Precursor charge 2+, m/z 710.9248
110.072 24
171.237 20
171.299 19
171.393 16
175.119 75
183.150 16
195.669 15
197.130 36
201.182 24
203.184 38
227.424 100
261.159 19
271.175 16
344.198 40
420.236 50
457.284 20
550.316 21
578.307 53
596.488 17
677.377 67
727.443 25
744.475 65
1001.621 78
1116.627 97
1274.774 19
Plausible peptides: {"[+304.2054]-DSAVPVFLLR": "probable, 90%"}
Formula: C59[13C]7H109N16[15N]O17; Bonds covered: 4 of 9; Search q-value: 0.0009; Source protein: Alfy-like armadillo-like repeat domain-containing protein (A0A8C2SA26); Protein's organism: Capra hircus; Neutral mass: 1419.835 Da; Residues the ladder does not order: S2-A3, P5-L9
Assignments:
175.119  y1
197.130  internal-VP
261.159  internal-FL
271.175  y2-NH3
344.198  internal-PVF
420.236  b1
550.316  a3
578.307  b3
677.377  b4
727.443  y6-NH3
744.475  y6
1001.621  y9

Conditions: The sample analysed here came from Capra hircus. Protease for the digest: trypsin. The instrument used was Q Exactive HF.